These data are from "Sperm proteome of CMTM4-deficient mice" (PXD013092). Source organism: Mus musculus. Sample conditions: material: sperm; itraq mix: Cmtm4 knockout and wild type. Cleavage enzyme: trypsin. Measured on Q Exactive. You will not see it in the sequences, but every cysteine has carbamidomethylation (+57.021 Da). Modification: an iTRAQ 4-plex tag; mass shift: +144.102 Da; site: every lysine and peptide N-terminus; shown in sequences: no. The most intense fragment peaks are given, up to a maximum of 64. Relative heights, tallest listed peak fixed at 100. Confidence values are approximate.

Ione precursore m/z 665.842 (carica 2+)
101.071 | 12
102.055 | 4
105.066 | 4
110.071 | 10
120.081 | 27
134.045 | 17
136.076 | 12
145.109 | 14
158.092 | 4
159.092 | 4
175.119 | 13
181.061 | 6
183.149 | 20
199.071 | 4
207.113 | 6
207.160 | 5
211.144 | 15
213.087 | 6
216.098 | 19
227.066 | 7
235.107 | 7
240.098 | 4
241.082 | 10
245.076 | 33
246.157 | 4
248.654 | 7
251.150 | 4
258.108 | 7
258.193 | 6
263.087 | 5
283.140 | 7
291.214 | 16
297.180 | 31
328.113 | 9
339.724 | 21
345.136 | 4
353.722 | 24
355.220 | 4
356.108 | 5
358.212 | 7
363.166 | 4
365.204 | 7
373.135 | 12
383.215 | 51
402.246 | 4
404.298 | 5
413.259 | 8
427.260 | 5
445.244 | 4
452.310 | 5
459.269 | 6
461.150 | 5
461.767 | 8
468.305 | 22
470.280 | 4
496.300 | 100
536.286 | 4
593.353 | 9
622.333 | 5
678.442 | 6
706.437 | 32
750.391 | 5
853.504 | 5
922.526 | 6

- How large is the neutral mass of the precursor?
  Computed: 1329.669 Da. Method: (m/z − 1.00728) × 2.

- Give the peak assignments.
  y1 +D 134.045
y2 +E 263.087
b1 +T 246.157
b2 +H 383.215
b3 +L 496.300
b4 +P 593.353
b5 +I 706.437
b5++ 353.722
b6 +F 853.504
b6++ 427.260
y2-H2O 245.076
y3-H2O 373.135
y4-NH3 461.150
b2-H2O 365.204
b7-H2O 922.526
b7-H2O++ 461.767
a2 355.220
a3 468.305
a5 678.442
internal LP-CO 183.149
internal FS-CO 207.113
internal LP 211.144
internal SQ 216.098
internal FS 235.107
internal QE-H2O 240.098
internal HL 251.150
internal QE 258.108
internal PIF 358.212
internal FSQ 363.166
internal PIFS 445.244
imm Q 101.071
imm E 102.055
imm H 110.071
imm F 120.081
whole tag 145.109

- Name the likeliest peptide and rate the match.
  - THLPIFSQED, probability 0.99

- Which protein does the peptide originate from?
  Ectonucleotide pyrophosphatase/phosphodiesterase family member 1 (Enpp1, P06802), residues 897 to 906.